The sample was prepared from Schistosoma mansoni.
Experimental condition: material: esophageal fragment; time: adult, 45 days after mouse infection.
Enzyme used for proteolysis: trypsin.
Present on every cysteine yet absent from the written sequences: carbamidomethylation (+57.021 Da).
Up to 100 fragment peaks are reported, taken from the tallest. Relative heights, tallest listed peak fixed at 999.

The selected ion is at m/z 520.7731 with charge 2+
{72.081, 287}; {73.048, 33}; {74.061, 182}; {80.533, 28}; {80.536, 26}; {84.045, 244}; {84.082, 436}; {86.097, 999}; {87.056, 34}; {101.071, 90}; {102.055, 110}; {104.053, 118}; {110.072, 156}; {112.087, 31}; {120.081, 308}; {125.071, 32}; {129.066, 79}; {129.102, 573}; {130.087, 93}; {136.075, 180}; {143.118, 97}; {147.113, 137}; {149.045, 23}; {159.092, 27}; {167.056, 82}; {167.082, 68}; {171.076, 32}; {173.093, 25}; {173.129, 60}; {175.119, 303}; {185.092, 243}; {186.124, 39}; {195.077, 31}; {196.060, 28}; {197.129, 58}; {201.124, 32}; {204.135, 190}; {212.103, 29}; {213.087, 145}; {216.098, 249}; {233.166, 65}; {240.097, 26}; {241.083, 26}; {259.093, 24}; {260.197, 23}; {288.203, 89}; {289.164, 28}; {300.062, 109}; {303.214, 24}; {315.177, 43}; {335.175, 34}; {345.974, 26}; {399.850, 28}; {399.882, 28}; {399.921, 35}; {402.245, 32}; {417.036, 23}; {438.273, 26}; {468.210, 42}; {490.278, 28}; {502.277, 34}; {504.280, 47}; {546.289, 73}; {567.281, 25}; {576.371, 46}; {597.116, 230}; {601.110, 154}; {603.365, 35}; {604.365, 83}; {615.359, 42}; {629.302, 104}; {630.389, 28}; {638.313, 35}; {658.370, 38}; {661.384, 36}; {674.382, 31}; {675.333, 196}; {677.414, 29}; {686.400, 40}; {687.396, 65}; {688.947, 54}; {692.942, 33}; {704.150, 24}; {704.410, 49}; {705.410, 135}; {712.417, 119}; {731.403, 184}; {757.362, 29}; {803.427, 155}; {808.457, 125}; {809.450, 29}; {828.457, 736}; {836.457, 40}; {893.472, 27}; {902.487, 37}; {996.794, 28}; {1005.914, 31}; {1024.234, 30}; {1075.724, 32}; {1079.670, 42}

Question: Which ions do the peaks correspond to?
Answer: 74.06: imm(T), 86.10: imm(L/I), 112.09: imm(R-NH3), 175.12: y1, 185.09: a2, 195.08: b2-H2O, 212.10: internal-PGG, 213.09: b2, 438.27: internal-PGGLI, 504.28: y4, 674.38: y6, 731.40: y7, 828.46: y8

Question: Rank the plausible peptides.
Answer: DPPGGLITDR [0.98]
Further peaks fit a co-eluting peptide: QEDLVAVKEEELR (3+, m/z 519.94): 288.20: y2, 546.29: y4, 675.33: y5, 803.43: y6, 902.49: y7